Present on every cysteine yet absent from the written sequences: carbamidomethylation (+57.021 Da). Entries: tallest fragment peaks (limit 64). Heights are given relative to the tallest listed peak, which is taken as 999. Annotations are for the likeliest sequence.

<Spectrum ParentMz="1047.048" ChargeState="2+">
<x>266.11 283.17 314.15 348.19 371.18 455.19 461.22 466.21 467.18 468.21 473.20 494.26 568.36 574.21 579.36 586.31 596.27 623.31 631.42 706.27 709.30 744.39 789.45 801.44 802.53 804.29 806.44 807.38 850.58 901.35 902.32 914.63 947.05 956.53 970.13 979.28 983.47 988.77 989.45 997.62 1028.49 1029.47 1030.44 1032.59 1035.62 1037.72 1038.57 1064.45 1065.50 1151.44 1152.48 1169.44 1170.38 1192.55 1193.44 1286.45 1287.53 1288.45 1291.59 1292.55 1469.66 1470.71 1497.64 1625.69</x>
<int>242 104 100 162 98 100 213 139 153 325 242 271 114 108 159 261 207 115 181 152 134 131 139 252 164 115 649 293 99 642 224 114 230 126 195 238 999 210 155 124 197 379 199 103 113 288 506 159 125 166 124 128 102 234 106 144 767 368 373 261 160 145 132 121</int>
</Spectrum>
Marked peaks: 283.17: y2, 468.21: y4, 596.27: y5, 709.30: y6, 806.44: y7, 1029.47: y9, 1192.55: y10, 1470.71: y12, 914.63: y15(2+), 997.62: y16(2+), 266.11: b2, 494.26: b4, 623.31: b5, 901.35: b7, 1064.45: b8, 1151.44: b9, 1287.53: b10, 1497.64: b12, 1625.69: b13, 970.13: b16(2+), 789.45: y7-NH3, 466.21: a4, 1469.66: a12, 807.38: y7 M+1, 902.32: b7 M+1, 1030.44: y9 M+1, 1065.50: b8 M+1, 1152.48: b9 M+1, 1193.44: y10 M+1, 1288.45: b10 M+1
Interpretation: VR(+10)IDEYDYSK(+8)PIQGQQK(+8) (0.99)
Modified residues: a heavy SILAC label on R2, a heavy SILAC label on K10 and a heavy SILAC label on K17 | Formula: C73[13C]18H143N17[15N]8O30 | Monoisotopic mass: 2092.0799 Da | Explained intensity: 50% | Source protein: Succinate dehydrogenase [ubiquinone] flavoprotein subunit, mitochondrial (SDHA, P31040) | Protein positions: 599-615

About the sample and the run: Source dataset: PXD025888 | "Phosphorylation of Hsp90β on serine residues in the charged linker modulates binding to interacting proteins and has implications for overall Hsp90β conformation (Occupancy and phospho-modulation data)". Origin (species): Homo sapiens. Mass spectrometer used: Orbitrap Fusion. The fragment scans are low resolution (about ±0.5 m/z).